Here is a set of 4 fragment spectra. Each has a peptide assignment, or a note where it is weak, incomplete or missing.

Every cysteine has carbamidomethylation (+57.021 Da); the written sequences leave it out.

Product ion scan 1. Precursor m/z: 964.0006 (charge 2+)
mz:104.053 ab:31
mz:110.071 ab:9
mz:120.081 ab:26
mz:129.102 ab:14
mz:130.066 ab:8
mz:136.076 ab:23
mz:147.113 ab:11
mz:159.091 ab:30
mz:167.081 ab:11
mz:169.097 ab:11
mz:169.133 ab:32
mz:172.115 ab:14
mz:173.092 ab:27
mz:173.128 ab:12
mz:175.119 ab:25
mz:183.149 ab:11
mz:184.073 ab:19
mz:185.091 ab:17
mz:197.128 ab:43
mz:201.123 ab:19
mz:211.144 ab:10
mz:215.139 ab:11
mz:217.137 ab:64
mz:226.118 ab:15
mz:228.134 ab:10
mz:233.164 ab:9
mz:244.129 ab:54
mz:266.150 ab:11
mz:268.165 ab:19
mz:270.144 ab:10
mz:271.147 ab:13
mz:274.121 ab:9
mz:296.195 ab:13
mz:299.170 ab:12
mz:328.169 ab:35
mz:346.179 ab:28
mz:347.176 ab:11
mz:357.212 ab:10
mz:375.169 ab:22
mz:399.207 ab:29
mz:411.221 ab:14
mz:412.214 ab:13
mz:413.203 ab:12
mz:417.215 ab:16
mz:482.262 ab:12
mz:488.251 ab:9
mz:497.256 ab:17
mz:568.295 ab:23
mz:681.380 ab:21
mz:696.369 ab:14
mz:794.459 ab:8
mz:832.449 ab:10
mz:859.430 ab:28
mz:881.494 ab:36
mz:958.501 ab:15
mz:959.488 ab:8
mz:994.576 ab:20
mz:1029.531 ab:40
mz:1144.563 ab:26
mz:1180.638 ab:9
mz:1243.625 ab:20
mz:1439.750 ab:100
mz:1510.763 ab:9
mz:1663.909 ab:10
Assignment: MITAAPVVDAVYSSLFSR, probability 0.99
Chemical formula: C87H139N21O26S | Calculated mass: 1925.9921 Da | Explained intensity: 65% | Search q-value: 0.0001 | Observed mass: 1925.987 Da
Peak identities:
mz:104.053 ab:31 "M immonium"
mz:110.071 ab:9 "?"
mz:120.081 ab:26 "F immonium"
mz:129.102 ab:14 "?"
mz:130.066 ab:8 "?"
mz:136.076 ab:23 "Y immonium"
mz:147.113 ab:11 "?"
mz:159.091 ab:30 "?"
mz:167.081 ab:11 "?"
mz:169.097 ab:11 "internal AP"
mz:169.133 ab:32 "internal PV-CO"
mz:172.115 ab:14 "?"
mz:173.092 ab:27 "internal TA"
mz:173.128 ab:12 "internal SL-CO"
mz:175.119 ab:25 "y1"
mz:183.149 ab:11 "?"
mz:184.073 ab:19 "?"
mz:185.091 ab:17 "?"
mz:197.128 ab:43 "internal PV"
mz:201.123 ab:19 "internal SL"
mz:211.144 ab:10 "?"
mz:215.139 ab:11 "internal IT"
mz:217.137 ab:64 "a2"
mz:226.118 ab:15 "internal TAA-H2O"
mz:228.134 ab:10 "?"
mz:233.164 ab:9 "?"
mz:244.129 ab:54 "internal TAA"
mz:266.150 ab:11 "?"
mz:268.165 ab:19 "internal APV"
mz:270.144 ab:10 "?"
mz:271.147 ab:13 "?"
mz:274.121 ab:9 "?"
mz:296.195 ab:13 "internal PVV"
mz:299.170 ab:12 "?"
mz:328.169 ab:35 "b3-H2O"
mz:346.179 ab:28 "b3"
mz:347.176 ab:11 "?"
mz:357.212 ab:10 "internal ITAA"
mz:375.169 ab:22 "?"
mz:399.207 ab:29 "b4-H2O"
mz:411.221 ab:14 "internal PVVD"
mz:412.214 ab:13 "?"
mz:413.203 ab:12 "?"
mz:417.215 ab:16 "b4"
mz:482.262 ab:12 "internal PVVDA"
mz:488.251 ab:9 "b5"
mz:497.256 ab:17 "?"
mz:568.295 ab:23 "?"
mz:681.380 ab:21 "?"
mz:696.369 ab:14 "y6"
mz:794.459 ab:8 "?"
mz:832.449 ab:10 "?"
mz:859.430 ab:28 "y7"
mz:881.494 ab:36 "?"
mz:958.501 ab:15 "y8"
mz:959.488 ab:8 "?"
mz:994.576 ab:20 "?"
mz:1029.531 ab:40 "y9"
mz:1144.563 ab:26 "y10"
mz:1180.638 ab:9 "?"
mz:1243.625 ab:20 "y11"
mz:1439.750 ab:100 "y13"
mz:1510.763 ab:9 "y14"
mz:1663.909 ab:10 "?"

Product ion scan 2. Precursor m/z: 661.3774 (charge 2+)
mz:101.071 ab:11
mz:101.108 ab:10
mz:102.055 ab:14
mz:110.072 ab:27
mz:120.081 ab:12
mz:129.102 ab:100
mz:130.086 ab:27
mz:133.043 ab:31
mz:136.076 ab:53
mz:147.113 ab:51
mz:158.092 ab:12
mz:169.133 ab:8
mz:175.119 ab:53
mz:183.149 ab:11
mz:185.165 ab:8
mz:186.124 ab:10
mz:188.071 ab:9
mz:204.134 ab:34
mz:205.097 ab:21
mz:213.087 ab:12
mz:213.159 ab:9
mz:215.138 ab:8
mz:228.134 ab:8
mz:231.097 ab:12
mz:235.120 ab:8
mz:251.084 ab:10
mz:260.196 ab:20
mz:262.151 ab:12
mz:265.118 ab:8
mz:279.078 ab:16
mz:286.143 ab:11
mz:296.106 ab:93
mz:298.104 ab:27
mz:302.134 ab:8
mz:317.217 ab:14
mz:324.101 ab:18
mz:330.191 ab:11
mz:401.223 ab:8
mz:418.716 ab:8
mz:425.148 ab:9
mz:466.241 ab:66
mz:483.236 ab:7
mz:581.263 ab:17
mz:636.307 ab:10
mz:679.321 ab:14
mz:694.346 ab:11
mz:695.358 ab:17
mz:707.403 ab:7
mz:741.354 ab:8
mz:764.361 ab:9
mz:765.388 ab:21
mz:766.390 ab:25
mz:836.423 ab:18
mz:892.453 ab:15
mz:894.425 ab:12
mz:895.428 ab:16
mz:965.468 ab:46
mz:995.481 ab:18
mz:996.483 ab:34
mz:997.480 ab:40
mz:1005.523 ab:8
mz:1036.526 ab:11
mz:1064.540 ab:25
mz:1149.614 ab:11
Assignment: KAVNTTYNLLGK, probability 0.90
Chemical formula: C59H100N16O18 | Calculated mass: 1320.7402 Da | Explained intensity: 25% | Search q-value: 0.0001 | Observed mass: 1320.740 Da
Peak identities:
mz:101.071 ab:11 "?"
mz:101.108 ab:10 "a1"
mz:102.055 ab:14 "?"
mz:110.072 ab:27 "?"
mz:120.081 ab:12 "?"
mz:129.102 ab:100 "y1-H2O"
mz:130.086 ab:27 "y1-NH3"
mz:133.043 ab:31 "?"
mz:136.076 ab:53 "Y immonium"
mz:147.113 ab:51 "y1"
mz:158.092 ab:12 "?"
mz:169.133 ab:8 "?"
mz:175.119 ab:53 "?"
mz:183.149 ab:11 "?"
mz:185.165 ab:8 "?"
mz:186.124 ab:10 "y2-H2O"
mz:188.071 ab:9 "?"
mz:204.134 ab:34 "y2"
mz:205.097 ab:21 "?"
mz:213.087 ab:12 "?"
mz:213.159 ab:9 "?"
mz:215.138 ab:8 "?"
mz:228.134 ab:8 "?"
mz:231.097 ab:12 "?"
mz:235.120 ab:8 "?"
mz:251.084 ab:10 "?"
mz:260.196 ab:20 "?"
mz:262.151 ab:12 "?"
mz:265.118 ab:8 "?"
mz:279.078 ab:16 "?"
mz:286.143 ab:11 "?"
mz:296.106 ab:93 "?"
mz:298.104 ab:27 "?"
mz:302.134 ab:8 "?"
mz:317.217 ab:14 "y3"
mz:324.101 ab:18 "?"
mz:330.191 ab:11 "?"
mz:401.223 ab:8 "?"
mz:418.716 ab:8 "?"
mz:425.148 ab:9 "?"
mz:466.241 ab:66 "?"
mz:483.236 ab:7 "?"
mz:581.263 ab:17 "?"
mz:636.307 ab:10 "?"
mz:679.321 ab:14 "?"
mz:694.346 ab:11 "?"
mz:695.358 ab:17 "?"
mz:707.403 ab:7 "y6"
mz:741.354 ab:8 "?"
mz:764.361 ab:9 "?"
mz:765.388 ab:21 "?"
mz:766.390 ab:25 "?"
mz:836.423 ab:18 "?"
mz:892.453 ab:15 "b8"
mz:894.425 ab:12 "?"
mz:895.428 ab:16 "?"
mz:965.468 ab:46 "?"
mz:995.481 ab:18 "?"
mz:996.483 ab:34 "?"
mz:997.480 ab:40 "?"
mz:1005.523 ab:8 "b9"
mz:1036.526 ab:11 "?"
mz:1064.540 ab:25 "?"
mz:1149.614 ab:11 "?"

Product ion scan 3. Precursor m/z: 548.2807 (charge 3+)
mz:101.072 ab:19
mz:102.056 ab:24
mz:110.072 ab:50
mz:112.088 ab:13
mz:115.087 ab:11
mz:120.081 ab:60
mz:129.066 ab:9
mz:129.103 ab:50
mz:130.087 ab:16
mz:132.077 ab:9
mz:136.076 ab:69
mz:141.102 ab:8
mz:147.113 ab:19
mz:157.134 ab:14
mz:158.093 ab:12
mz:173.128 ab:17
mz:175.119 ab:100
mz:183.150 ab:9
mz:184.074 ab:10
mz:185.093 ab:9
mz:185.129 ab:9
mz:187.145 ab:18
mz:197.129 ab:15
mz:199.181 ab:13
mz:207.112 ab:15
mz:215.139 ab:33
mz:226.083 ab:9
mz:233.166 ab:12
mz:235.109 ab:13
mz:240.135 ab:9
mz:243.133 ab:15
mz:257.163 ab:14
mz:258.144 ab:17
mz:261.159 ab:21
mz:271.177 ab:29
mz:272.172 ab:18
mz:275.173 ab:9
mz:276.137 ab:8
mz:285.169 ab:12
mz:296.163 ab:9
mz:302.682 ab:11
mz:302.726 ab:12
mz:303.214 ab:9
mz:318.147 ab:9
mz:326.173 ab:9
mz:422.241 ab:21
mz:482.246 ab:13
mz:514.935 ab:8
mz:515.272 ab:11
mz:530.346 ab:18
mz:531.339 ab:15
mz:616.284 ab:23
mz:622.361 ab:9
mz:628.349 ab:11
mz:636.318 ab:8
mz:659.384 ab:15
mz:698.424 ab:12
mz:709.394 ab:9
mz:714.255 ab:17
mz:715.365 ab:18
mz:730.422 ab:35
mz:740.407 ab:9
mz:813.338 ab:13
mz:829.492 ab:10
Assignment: ELAYTLENSSLFQK, probability 0.90
Chemical formula: C74H115N17O25 | Calculated mass: 1641.8250 Da | Explained intensity: 35% | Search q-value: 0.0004 | Observed mass: 1641.820 Da
Peak identities:
mz:101.072 ab:19 "Q immonium"
mz:102.056 ab:24 "a1"
mz:110.072 ab:50 "?"
mz:112.088 ab:13 "?"
mz:115.087 ab:11 "?"
mz:120.081 ab:60 "F immonium"
mz:129.066 ab:9 "?"
mz:129.103 ab:50 "y1-H2O"
mz:130.087 ab:16 "y1-NH3"
mz:132.077 ab:9 "?"
mz:136.076 ab:69 "Y immonium"
mz:141.102 ab:8 "?"
mz:147.113 ab:19 "y1"
mz:157.134 ab:14 "?"
mz:158.093 ab:12 "?"
mz:173.128 ab:17 "?"
mz:175.119 ab:100 "?"
mz:183.150 ab:9 "?"
mz:184.074 ab:10 "?"
mz:185.093 ab:9 "?"
mz:185.129 ab:9 "?"
mz:187.145 ab:18 "?"
mz:197.129 ab:15 "?"
mz:199.181 ab:13 "?"
mz:207.112 ab:15 "?"
mz:215.139 ab:33 "a2"
mz:226.083 ab:9 "?"
mz:233.166 ab:12 "?"
mz:235.109 ab:13 "?"
mz:240.135 ab:9 "?"
mz:243.133 ab:15 "b2"
mz:257.163 ab:14 "y2-H2O"
mz:258.144 ab:17 "y2-NH3"
mz:261.159 ab:21 "?"
mz:271.177 ab:29 "?"
mz:272.172 ab:18 "?"
mz:275.173 ab:9 "y2"
mz:276.137 ab:8 "?"
mz:285.169 ab:12 "?"
mz:296.163 ab:9 "b3-H2O"
mz:302.682 ab:11 "y5-H2O^2"
mz:302.726 ab:12 "?"
mz:303.214 ab:9 "?"
mz:318.147 ab:9 "?"
mz:326.173 ab:9 "?"
mz:422.241 ab:21 "y3"
mz:482.246 ab:13 "?"
mz:514.935 ab:8 "?"
mz:515.272 ab:11 "?"
mz:530.346 ab:18 "?"
mz:531.339 ab:15 "?"
mz:616.284 ab:23 "?"
mz:622.361 ab:9 "y5"
mz:628.349 ab:11 "?"
mz:636.318 ab:8 "?"
mz:659.384 ab:15 "?"
mz:698.424 ab:12 "?"
mz:709.394 ab:9 "y6"
mz:714.255 ab:17 "?"
mz:715.365 ab:18 "?"
mz:730.422 ab:35 "?"
mz:740.407 ab:9 "?"
mz:813.338 ab:13 "?"
mz:829.492 ab:10 "?"

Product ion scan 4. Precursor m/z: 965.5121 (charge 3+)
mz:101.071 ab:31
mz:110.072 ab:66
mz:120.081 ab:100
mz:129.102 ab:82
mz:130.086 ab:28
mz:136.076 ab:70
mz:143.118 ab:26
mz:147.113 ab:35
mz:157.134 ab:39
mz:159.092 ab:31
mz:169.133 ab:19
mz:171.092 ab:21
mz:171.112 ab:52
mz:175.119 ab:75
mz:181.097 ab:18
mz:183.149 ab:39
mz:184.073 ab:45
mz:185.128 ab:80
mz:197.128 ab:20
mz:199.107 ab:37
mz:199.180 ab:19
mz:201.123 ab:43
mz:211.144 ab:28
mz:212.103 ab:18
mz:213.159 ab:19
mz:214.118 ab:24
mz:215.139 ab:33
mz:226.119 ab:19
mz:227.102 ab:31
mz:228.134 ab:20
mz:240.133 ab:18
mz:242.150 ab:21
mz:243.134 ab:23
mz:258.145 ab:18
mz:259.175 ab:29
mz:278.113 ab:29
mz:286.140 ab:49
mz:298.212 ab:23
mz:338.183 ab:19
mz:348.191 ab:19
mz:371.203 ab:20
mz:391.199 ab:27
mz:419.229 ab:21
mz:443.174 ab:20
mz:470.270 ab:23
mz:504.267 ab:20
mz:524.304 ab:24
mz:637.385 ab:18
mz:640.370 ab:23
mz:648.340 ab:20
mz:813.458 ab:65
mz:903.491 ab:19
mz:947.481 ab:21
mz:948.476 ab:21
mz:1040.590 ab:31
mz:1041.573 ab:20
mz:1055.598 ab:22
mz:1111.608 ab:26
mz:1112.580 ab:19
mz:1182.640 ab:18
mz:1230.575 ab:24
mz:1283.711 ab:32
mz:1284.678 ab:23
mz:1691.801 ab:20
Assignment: LAGQPTPIAELLPETDSFTTTAAVVSHK, probability 0.60
Observed mass: 2893.514 Da
Peak identities:
mz:101.071 ab:31 "Q immonium"
mz:110.072 ab:66 "H immonium"
mz:120.081 ab:100 "F immonium"
mz:129.102 ab:82 "y1-H2O"
mz:130.086 ab:28 "y1-NH3"
mz:136.076 ab:70 "?"
mz:143.118 ab:26 "?"
mz:147.113 ab:35 "y1"
mz:157.134 ab:39 "a2"
mz:159.092 ab:31 "?"
mz:169.133 ab:19 "?"
mz:171.092 ab:21 "?"
mz:171.112 ab:52 "?"
mz:175.119 ab:75 "?"
mz:181.097 ab:18 "?"
mz:183.149 ab:39 "?"
mz:184.073 ab:45 "?"
mz:185.128 ab:80 "b2"
mz:197.128 ab:20 "?"
mz:199.107 ab:37 "?"
mz:199.180 ab:19 "?"
mz:201.123 ab:43 "?"
mz:211.144 ab:28 "?"
mz:212.103 ab:18 "?"
mz:213.159 ab:19 "?"
mz:214.118 ab:24 "?"
mz:215.139 ab:33 "?"
mz:226.119 ab:19 "?"
mz:227.102 ab:31 "?"
mz:228.134 ab:20 "?"
mz:240.133 ab:18 "?"
mz:242.150 ab:21 "b3"
mz:243.134 ab:23 "?"
mz:258.145 ab:18 "?"
mz:259.175 ab:29 "?"
mz:278.113 ab:29 "?"
mz:286.140 ab:49 "?"
mz:298.212 ab:23 "?"
mz:338.183 ab:19 "?"
mz:348.191 ab:19 "?"
mz:371.203 ab:20 "y3"
mz:391.199 ab:27 "?"
mz:419.229 ab:21 "?"
mz:443.174 ab:20 "internal PETD"
mz:470.270 ab:23 "y4"
mz:504.267 ab:20 "?"
mz:524.304 ab:24 "internal PIAEL"
mz:637.385 ab:18 "?"
mz:640.370 ab:23 "y6"
mz:648.340 ab:20 "b7-NH3"
mz:813.458 ab:65 "?"
mz:903.491 ab:19 "?"
mz:947.481 ab:21 "?"
mz:948.476 ab:21 "?"
mz:1040.590 ab:31 "?"
mz:1041.573 ab:20 "?"
mz:1055.598 ab:22 "?"
mz:1111.608 ab:26 "?"
mz:1112.580 ab:19 "?"
mz:1182.640 ab:18 "?"
mz:1230.575 ab:24 "?"
mz:1283.711 ab:32 "?"
mz:1284.678 ab:23 "?"
mz:1691.801 ab:20 "?"

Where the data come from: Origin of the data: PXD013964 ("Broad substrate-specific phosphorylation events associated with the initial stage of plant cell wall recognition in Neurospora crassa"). The analysed material came from Neurospora crassa. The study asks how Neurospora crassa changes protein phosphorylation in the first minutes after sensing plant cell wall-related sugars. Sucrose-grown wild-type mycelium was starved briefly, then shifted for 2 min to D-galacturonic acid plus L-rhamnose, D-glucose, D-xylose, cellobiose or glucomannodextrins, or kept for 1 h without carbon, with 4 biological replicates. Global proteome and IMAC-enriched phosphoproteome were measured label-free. The proteins had been digested by trypsin. Which instrument? Q Exactive.